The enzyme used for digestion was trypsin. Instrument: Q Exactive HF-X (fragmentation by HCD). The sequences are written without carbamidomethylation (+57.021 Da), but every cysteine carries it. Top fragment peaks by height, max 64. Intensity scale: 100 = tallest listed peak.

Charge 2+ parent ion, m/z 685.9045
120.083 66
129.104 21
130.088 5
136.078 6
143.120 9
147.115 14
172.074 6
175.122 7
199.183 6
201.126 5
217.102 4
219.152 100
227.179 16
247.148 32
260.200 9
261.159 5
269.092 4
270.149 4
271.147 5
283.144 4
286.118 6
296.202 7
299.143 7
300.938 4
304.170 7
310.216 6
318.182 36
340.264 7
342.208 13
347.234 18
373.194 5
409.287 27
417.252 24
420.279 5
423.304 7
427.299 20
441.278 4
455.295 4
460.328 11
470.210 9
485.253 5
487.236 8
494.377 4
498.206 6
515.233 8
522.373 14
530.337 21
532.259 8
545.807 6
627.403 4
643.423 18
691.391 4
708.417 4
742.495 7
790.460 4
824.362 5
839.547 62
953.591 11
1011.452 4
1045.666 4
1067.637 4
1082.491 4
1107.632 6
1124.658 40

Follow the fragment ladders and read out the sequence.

The precursor at m/z 685.9045, charge 2+, has a neutral mass of 1369.794 Da.

y ions in order from the C-terminus, measured from water plus a proton (19.018):
y1 147.115: +128.097 = K
y2 261.159: +114.044 = N
y3 318.182: +57.023 = G
y4 417.252: +99.070 = V
y5 530.337: +113.085 = L/I
y6 643.423: +113.086 = L/I
y7 742.495: +99.072 = V
y8 839.547: +97.052 = P
y9 953.591: +114.044 = N
y10 1067.637: +114.046 = N
y11 1124.658: +57.021 = G
Delta mass, final y ion to intact peptide (MH+): 246.14 = a gap consistent with F + V

b ladder as read from the N-terminus, with a proton (1.007) as the base:
b2 247.148: +246.141 = a gap consistent with F + V
b3 304.170: +57.022 = G
b5 532.259: +228.089 = a gap consistent with M + P, or N + N

Combined: [246.141]GNNPVLLVGNK. These steps give only the mass of each gap. Read L as L or I.

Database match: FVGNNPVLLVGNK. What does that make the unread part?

246.141 Da is FV, whose residues add up to 246.137.
The whole peptide comes to 1369.772 Da, against 1369.794 measured.

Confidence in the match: 0.99
Interpreted peaks:
m/z 147.12: y_1
m/z 261.16: y_2
m/z 318.18: y_3
m/z 417.25: y_4
m/z 530.34: y_5
m/z 643.42: y_6
m/z 742.50: y_7
m/z 839.55: y_8
m/z 420.28: y_8^2
m/z 953.59: y_9
m/z 1067.64: y_10
m/z 1124.66: y_11
m/z 247.15: b_2
m/z 304.17: b_3
m/z 532.26: b_5
m/z 129.10: y_1-H2O
m/z 130.09: y_1-NH3
m/z 1107.63: y_11-NH3
m/z 515.23: b_5-NH3
m/z 219.15: a_2
m/z 172.07: GN internal
m/z 199.18: LL-CO internal
m/z 227.18: LL internal
m/z 286.12: GNN internal
m/z 310.22: PVL internal
m/z 423.30: PVLL internal
m/z 522.37: PVLLV internal
m/z 120.08: Imm-F